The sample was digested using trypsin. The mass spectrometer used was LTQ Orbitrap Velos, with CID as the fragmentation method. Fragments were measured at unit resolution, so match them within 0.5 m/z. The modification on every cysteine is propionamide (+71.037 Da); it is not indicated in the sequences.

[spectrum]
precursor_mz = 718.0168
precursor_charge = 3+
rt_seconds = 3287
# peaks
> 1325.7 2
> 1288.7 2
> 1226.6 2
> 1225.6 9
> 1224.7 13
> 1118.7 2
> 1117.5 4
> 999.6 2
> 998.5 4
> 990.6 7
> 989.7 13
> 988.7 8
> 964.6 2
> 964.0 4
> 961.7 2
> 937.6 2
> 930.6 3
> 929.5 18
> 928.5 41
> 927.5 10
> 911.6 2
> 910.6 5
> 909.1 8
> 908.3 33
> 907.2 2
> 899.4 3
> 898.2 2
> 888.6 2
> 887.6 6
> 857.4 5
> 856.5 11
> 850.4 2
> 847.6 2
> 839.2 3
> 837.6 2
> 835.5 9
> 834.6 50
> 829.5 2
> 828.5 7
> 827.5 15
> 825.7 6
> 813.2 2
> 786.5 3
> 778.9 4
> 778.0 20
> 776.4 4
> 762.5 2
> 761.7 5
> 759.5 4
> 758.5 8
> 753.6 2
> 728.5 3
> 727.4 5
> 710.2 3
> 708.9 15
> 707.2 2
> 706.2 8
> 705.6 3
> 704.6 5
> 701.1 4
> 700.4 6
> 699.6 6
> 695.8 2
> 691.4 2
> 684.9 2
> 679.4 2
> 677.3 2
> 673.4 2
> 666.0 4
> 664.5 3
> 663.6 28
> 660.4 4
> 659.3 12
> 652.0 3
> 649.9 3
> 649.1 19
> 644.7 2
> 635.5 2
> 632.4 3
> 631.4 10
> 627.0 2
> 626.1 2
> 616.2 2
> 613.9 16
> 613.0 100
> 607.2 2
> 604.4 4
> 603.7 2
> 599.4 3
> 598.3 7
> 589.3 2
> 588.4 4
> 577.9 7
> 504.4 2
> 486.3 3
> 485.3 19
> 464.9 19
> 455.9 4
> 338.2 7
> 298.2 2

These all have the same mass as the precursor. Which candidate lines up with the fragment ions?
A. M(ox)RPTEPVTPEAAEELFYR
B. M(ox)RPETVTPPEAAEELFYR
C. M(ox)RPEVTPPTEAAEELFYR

M(ox)RPTEPVTPEAAEELFYR, option A. Matches (b and y ions) = 23 for A, 20 for B and 19 for C.

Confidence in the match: 0.99
Fragment matches: 613.0 = y10^2, 834.6 = b15^2, 928.5 = b8, 908.3 = b16^2, 663.6 = y11^2, 778.0 = b14^2, 649.1 = b12^2, 464.9 = b8^2, 485.3 = y3, 929.5 = b8 13C, 827.5 = b7, 989.7 = b17^2, 1224.7 = y10, 856.5 = y6, 927.5 = y7, 631.4 = b5, 577.9 = b10^2, 828.5 = b7 13C, 338.2 = y2, 598.3 = y4, 857.4 = y6 13C, 727.4 = y5, 998.5 = y8, 599.4 = y4 13C, 486.3 = y3 13C, 632.4 = b5 13C, 999.6 = y8 13C, 1325.7 = y11